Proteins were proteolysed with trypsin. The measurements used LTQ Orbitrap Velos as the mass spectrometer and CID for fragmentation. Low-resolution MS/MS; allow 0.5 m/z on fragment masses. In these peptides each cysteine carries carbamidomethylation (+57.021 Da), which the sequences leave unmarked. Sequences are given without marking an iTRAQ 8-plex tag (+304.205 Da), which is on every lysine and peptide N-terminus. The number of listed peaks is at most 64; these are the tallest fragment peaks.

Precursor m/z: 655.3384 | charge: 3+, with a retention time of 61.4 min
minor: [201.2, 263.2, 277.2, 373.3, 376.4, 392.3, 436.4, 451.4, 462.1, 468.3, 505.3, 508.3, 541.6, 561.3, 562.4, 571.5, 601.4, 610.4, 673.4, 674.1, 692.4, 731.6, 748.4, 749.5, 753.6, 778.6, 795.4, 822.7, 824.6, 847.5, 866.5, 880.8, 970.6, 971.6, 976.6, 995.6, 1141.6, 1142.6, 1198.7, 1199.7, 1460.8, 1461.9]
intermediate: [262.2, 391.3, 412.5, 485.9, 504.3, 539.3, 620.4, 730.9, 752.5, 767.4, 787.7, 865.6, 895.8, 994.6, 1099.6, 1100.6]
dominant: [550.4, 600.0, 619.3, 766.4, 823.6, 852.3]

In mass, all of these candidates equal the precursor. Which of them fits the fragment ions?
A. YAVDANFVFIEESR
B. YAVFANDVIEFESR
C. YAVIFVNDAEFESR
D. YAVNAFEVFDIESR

The answer is D. b and y ion matches: 7 for A, 7 for B, 5 for C and 18 for D.

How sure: firm, 99%
Matched peaks: y6 (766.4), b8^2 (600.0), y5 (619.3), b7^2 (550.4), b12^2 (852.3), b5 (823.6), b7 (1099.6), b11^2 (787.7), b5^2 (412.5), y7 (865.6), y6 isotope (767.4), b6^2 (485.9), y3 (391.3), b7 isotope (1100.6), b10^2 (730.9), y4 (504.3), y8 (994.6), b2 (539.3), y5 isotope (620.4), b13^2 (895.8), y2 (262.2), b4 (752.5), b1 (468.3), b6 (970.6), b9^2 (673.4), b5 isotope (824.6), b8 (1198.7), y6-H2O (748.4), y7 isotope (866.5), y8 isotope (995.6), b8 isotope (1199.7), a3 (610.4), y9^2 (571.5), y5-H2O (601.4), b11-H2O^2 (778.6), b4 isotope (753.6), b7-H2O^2 (541.6), y4 isotope (505.3), y6-H2O isotope (749.5), y9 (1141.6), b10 isotope (1461.9), b6 isotope (971.6), b10 (1460.8), y7-H2O (847.5), y8-H2O (976.6), y3 isotope (392.3), y9 isotope (1142.6), y9-H2O^2 (562.4), y3-H2O (373.3)